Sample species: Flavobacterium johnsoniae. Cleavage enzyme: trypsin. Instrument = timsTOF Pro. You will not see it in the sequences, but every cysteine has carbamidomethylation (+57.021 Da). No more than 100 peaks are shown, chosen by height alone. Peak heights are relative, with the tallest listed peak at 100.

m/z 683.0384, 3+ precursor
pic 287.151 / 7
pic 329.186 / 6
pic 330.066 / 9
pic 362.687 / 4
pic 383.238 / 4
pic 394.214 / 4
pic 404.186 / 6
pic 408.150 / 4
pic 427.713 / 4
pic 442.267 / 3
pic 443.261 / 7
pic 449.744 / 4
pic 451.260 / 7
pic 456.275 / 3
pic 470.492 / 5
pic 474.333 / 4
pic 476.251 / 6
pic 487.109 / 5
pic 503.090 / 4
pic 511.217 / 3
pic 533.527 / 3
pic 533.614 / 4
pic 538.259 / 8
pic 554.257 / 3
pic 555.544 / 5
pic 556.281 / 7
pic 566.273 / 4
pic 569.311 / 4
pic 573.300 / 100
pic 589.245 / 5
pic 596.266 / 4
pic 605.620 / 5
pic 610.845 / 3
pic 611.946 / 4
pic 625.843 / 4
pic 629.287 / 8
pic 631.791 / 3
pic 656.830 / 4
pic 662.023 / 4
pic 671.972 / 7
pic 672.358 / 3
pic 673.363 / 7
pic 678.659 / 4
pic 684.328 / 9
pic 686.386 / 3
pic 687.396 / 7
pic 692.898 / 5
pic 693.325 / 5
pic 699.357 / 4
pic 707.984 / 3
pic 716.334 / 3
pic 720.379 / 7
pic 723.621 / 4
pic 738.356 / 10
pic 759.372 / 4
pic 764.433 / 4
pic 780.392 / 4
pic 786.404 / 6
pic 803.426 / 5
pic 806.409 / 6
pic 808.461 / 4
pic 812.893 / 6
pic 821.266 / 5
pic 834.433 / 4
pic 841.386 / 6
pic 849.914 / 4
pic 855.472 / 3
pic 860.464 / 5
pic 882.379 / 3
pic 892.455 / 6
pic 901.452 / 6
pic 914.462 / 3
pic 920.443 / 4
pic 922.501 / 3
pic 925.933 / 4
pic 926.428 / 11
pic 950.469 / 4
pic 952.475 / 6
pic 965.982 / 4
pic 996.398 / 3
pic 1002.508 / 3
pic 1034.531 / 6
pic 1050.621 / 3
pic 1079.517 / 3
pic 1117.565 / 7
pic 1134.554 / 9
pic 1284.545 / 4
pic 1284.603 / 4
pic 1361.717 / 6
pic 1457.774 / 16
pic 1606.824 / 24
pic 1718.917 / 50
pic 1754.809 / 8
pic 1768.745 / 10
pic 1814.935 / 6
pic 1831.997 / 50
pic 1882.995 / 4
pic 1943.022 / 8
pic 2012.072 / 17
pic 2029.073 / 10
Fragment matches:
| m/z | ion |
|---|---|
| 287.151 | y5++ |
| 329.186 | b3 |
| 394.214 | b7-H2O++ |
| 442.267 | b4 |
| 476.251 | y4 |
| 556.281 | y5-NH3 |
| 573.300 | y5 |
| 672.358 | b12-H2O++ |
| 686.386 | y6 |
| 693.325 | int(PEHITD) |
| 803.426 | y14++ |
| 1117.565 | b10-NH3 |
| 1361.717 | b12 |
| 1457.774 | b13-NH3 |
| 1718.917 | y15 |
| 1831.997 | y16 |
Assignment: NTILPEHITDLNIPVSDR
Est. probability: 0.90
PTMs: none
Formula: C89H147N25O30
Intensity explained: 38%
Bonds covered: 6 of 17
Protein match: Murein L,D-transpeptidase YcbB/YkuD (SAMN05444388_102545, A0A1M5JI62)
Location: 274-291
Organism: Flavobacterium johnsoniae
Observed mass: 2046.093 Da
Residues whose order the peaks leave open: N1-T2, P5-N12, V15-R18